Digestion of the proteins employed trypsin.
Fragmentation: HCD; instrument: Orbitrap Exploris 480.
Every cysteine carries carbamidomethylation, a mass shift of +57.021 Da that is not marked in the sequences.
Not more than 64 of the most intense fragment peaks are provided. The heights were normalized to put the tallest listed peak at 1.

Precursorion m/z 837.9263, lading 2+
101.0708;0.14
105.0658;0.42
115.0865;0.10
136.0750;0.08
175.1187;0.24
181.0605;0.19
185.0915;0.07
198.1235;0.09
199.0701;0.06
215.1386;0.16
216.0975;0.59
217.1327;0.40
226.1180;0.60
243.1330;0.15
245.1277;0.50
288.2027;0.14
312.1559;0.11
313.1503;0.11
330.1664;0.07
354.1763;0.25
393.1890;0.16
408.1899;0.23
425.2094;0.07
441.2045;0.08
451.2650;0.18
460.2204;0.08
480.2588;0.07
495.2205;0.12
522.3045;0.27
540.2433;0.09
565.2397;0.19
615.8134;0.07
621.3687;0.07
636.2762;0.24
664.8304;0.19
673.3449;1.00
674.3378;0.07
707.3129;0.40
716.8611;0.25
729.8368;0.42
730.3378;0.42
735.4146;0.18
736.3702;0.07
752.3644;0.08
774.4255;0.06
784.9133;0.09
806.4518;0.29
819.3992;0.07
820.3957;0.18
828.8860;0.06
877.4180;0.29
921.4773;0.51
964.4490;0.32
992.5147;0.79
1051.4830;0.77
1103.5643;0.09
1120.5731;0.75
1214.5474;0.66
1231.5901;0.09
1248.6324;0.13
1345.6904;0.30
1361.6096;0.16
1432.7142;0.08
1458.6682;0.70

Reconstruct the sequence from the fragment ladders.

Precursor: m/z 837.9263; charge: 2+; neutral mass: 1673.838 Da.

Here is the y series, read from the C-terminus and starting from water plus a proton (19.018):
y1 175.1187: +156.1009 = R
y2 288.2027: +113.0840 = L/I
y3 451.2650: +163.0623 = Y
y4 522.3045: +71.0395 = A
y5 621.3687: +99.0642 = V
y6 735.4146: +114.0459 = N
y7 806.4518: +71.0372 = A
y8 921.4773: +115.0255 = D
y9 992.5147: +71.0374 = A
y10 1120.5731: +128.0584 = Q
y11 1248.6324: +128.0593 = Q
y12 1345.6904: +97.0580 = P
y13 1432.7142: +87.0238 = S
Whole peptide (MH+) minus the last y ion: 242.13 = perhaps E + L/I, or K + N (order unknown)

In the b series, reading runs from the N-terminus and begins at a proton (1.007):
b2 243.1330: +242.1257 = perhaps E + L/I, or K + N (order unknown)
b3 330.1664: +87.0334 = S

These steps get as far as [gap 242.1257]SPQQADANVAYLR, leaving the gaps open. Leu and Ile weigh the same, so both are written L.

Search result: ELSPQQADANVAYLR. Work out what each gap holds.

242.1257 = EL (calculated 242.127)
Its calculated mass is 1673.837 Da, and the precursor gives 1673.838.

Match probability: 0.99
Peak assignments: 101.0708 (imm(Q)) | 136.0750 (imm(Y)) | 175.1187 (y1) | 215.1386 (a2) | 243.1330 (b2) | 288.2027 (y2) | 312.1559 (b3-H2O) | 330.1664 (b3) | 354.1763 (int. PQQ) | 451.2650 (y3) | 522.3045 (y4) | 540.2433 (int. PQQAD) | 615.8134 (y11-H2O(2+)) | 621.3687 (y5) | 664.8304 (y12-NH3(2+)) | 673.3449 (y12(2+)) | 716.8611 (y13(2+)) | 735.4146 (y6) | 806.4518 (y7) | 921.4773 (y8) | 992.5147 (y9) | 1120.5731 (y10) | 1248.6324 (y11) | 1345.6904 (y12) | 1432.7142 (y13)
Probably mixed in: SQPFYSSGLAAGDSMR, charge 2, m/z 837.38; its peaks: 216.0975 (b2) | 313.1503 (b3) | 393.1890 (y3) | 460.2204 (b4) | 565.2397 (y5) | 636.2762 (y6) | 707.3129 (y7) | 820.3957 (y8) | 877.4180 (y9) | 964.4490 (y10) | 1051.4830 (y11) | 1214.5474 (y12) | 1361.6096 (y13) | 1458.6682 (y14)